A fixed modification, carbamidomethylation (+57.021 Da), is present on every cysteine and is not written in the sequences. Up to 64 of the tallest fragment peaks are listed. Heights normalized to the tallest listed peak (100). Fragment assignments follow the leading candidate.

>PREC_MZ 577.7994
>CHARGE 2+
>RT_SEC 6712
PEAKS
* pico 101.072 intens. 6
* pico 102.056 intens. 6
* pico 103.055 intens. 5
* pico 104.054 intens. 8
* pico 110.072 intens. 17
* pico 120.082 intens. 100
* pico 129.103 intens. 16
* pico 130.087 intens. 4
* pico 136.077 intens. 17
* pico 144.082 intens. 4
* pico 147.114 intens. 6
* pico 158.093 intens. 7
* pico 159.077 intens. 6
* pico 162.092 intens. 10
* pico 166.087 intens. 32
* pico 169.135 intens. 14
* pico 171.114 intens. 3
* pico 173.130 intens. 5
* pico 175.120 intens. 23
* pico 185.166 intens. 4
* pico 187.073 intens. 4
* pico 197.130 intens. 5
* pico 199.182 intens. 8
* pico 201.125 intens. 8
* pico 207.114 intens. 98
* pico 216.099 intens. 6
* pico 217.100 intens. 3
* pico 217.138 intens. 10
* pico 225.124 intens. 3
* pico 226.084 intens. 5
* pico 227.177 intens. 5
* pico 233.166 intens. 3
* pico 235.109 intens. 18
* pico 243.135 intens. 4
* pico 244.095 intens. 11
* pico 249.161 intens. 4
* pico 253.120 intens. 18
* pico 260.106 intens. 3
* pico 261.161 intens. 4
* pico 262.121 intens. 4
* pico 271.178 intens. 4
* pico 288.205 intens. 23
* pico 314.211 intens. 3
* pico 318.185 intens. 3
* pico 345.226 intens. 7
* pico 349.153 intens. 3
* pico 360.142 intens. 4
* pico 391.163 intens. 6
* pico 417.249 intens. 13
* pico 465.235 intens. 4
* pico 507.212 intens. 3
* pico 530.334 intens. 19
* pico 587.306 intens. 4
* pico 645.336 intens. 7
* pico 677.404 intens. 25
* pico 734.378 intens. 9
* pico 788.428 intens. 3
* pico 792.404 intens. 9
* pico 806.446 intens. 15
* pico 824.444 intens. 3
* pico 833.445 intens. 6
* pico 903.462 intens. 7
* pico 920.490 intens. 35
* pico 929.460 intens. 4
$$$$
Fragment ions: Imm-E 102.056, Imm-F 120.082, y_1-NH3+ 158.093, y_1+ 175.120, a_2+ 207.114, internal NE-CO 216.099, b_2-H2O+ 217.100, internal LE-H2O 225.124, internal NE-H2O 226.084, internal FL-CO 233.166, b_2+ 235.109, internal LE 243.135, internal NE 244.095, internal FL 261.161, internal FN 262.121, y_2-NH3+ 271.178, y_2+ 288.205, b_3+ 349.153, internal FNE 391.163, y_3+ 417.249, y_4+ 530.334, y_5+ 677.404, y_6-H2O+ 788.428, y_6+ 806.446, y_7-NH3+ 903.462, y_7+ 920.490
Call: SFNEFLELR (99%)
Modifications: none | Error: +6.5 ppm | Share of listed intensity explained: 61% | Backbone bonds with an ion: 7 of 8 | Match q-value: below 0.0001 | From protein: isoleucine--tRNA ligase (CAALFM_CR03400WA, A0A1D8PSG5) | Position in protein: 855-863 | Taxon: Candida albicans | Residues the ladder does not order: S1-F2

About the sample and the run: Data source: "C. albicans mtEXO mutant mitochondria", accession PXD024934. Sampled organism(s): Candida albicans. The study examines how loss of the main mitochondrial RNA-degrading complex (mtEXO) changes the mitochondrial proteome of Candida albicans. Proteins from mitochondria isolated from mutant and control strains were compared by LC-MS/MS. Experimental condition: material: isolated mitochondria; extract: FASP trypsin digest. Protease for the digest: trypsin. Instrument used: LTQ Orbitrap Elite. Fragmentation used: HCD.